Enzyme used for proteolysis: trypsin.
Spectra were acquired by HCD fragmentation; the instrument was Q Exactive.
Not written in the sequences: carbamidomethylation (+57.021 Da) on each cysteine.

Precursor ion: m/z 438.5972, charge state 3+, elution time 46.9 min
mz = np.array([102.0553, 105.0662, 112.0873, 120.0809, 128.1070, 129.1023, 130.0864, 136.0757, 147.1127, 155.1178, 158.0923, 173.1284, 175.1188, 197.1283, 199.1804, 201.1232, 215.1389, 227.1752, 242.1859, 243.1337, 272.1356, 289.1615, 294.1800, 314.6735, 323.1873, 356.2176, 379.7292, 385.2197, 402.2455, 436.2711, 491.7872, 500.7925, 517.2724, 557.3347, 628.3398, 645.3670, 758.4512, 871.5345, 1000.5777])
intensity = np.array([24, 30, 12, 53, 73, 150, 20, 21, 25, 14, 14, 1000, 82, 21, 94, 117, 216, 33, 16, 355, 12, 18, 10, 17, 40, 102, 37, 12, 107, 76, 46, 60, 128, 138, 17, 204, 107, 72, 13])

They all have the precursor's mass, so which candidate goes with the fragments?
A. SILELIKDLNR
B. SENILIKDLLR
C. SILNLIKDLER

It's A: SILELIKDLNR. The b and y ions that match come to 14 for A, 1 for B and 5 for C.

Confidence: 99%
Fragment ions:
Imm-E	102.06
Imm-R-NH3	112.09
y1-NH3	158.09
a2	173.13
y1	175.12
int. IL-CO	199.18
b2	201.12
int. LE-CO	215.14
int. IL	227.18
int. IK	242.19
int. LE	243.13
y2-NH3	272.14
y2	289.16
y5-NH3++	314.67
y5++	323.19
int. ILE	356.22
y6++	379.73
y3-NH3	385.22
y3	402.25
y7++	436.27
y8-H2O++	491.79
y8++	500.79
y4	517.27
y9++	557.33
y5-NH3	628.34
y5	645.37
y6	758.45
y7	871.53
y8	1000.58